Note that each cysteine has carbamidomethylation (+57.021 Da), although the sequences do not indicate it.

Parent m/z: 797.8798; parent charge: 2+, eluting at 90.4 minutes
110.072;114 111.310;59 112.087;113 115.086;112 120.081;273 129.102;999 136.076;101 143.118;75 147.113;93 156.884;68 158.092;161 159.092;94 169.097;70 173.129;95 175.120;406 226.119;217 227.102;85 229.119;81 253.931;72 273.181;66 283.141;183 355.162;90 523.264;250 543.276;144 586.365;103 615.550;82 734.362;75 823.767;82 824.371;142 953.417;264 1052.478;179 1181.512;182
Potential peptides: {"LGDKEVEWDSNFR": "99%"}
Modified residues: none; Calculated monoisotopic mass: 1593.7423 Da; Precursor mass error: +1.7 ppm; Share of listed intensity explained: 46%; Bonds covered: 6 of 12; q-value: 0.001; Measured neutral mass: 1593.745 Da; Residues whose order the peaks leave open: L1-K4, W8-D9, S10-F12
Fragment ions: imm R-NH3 112.087, imm F 120.081, a2 143.118, y1-NH3 158.092, imm W 159.092, y1 175.120, int(EV) 229.119, y4 523.264, b5 543.276, y6 824.371, y7 953.417, y8 1052.478, y9 1181.512

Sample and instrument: Species sampled: Chlamydomonas reinhardtii. Sample details: strain: M32; genotype: wild type; material: isolated cilia. The digesting enzyme was trypsin. The mass spectrometer used was Q Exactive HF, with HCD as the fragmentation method.